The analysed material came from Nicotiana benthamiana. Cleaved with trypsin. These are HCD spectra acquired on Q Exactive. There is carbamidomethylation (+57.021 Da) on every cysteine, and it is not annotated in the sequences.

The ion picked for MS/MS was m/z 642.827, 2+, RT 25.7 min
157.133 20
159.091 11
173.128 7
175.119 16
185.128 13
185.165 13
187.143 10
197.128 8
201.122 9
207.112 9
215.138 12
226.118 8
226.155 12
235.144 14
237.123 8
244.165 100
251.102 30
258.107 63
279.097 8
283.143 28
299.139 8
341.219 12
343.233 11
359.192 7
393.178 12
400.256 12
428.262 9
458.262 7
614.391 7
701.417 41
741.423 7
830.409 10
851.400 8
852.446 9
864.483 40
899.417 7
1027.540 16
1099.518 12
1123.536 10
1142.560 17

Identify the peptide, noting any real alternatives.
1. AADYYSTLGVPK (prob. 0.99)

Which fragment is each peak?
- TL-CO internal, 187.14
- VP internal, 197.13
- TL internal, 215.14
- y2-H2O, 226.16
- y2, 244.17
- YS internal, 251.10
- b3, 258.11
- DY internal, 279.10
- y3, 343.23
- STLG internal, 359.19
- y4, 400.26
- y6, 614.39
- y7, 701.42
- y8, 864.48
- y9, 1027.54
- y10, 1142.56